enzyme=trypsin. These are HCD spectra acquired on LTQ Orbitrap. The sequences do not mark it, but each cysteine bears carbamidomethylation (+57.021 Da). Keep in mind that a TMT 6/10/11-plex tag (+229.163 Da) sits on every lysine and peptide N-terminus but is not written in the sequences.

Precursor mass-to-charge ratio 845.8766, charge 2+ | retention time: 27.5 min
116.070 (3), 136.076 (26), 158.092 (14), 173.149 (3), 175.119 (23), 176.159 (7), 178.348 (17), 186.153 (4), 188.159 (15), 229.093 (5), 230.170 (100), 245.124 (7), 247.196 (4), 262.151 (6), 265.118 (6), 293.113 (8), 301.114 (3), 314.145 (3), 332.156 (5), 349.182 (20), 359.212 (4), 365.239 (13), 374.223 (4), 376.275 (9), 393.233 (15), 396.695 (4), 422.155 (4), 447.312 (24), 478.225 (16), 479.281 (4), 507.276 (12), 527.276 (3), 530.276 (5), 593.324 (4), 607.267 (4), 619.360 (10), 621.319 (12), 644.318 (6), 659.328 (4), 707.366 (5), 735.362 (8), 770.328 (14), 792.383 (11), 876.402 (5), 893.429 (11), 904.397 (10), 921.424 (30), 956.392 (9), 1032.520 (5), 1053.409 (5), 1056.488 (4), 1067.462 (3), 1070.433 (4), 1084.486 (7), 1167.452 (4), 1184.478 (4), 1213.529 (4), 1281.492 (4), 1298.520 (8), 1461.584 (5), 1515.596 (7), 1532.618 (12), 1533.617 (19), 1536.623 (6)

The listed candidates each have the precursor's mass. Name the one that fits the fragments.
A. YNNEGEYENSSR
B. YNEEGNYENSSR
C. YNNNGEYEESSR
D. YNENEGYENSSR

C fits best. b and y ion matches: 9 for A, 7 for B, 18 for C and 7 for D.

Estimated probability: 99%
Annotated peaks:
ion	m/z
imm(Y)	136.076
y1-NH3	158.092
y1	175.119
internal NN	229.093
cleaved tag	230.170
y2-NH3	245.124
y2	262.151
internal EY-CO	265.118
internal EY	293.113
internal NGE	301.114
y3-NH3	332.156
y3	349.182
a1	365.239
b1	393.233
internal EYE	422.155
y4	478.225
a2	479.281
b2	507.276
a3	593.324
y5	607.267
b3	621.319
a4	707.366
b4	735.362
y6	770.328
b5	792.383
a6	893.429
b6-NH3	904.397
b6	921.424
y8	956.392
y9-NH3	1053.409
a7	1056.488
b7-NH3	1067.462
y9	1070.433
b7	1084.486
y10-NH3	1167.452
y10	1184.478
b8	1213.529
y11-NH3	1281.492
y11	1298.520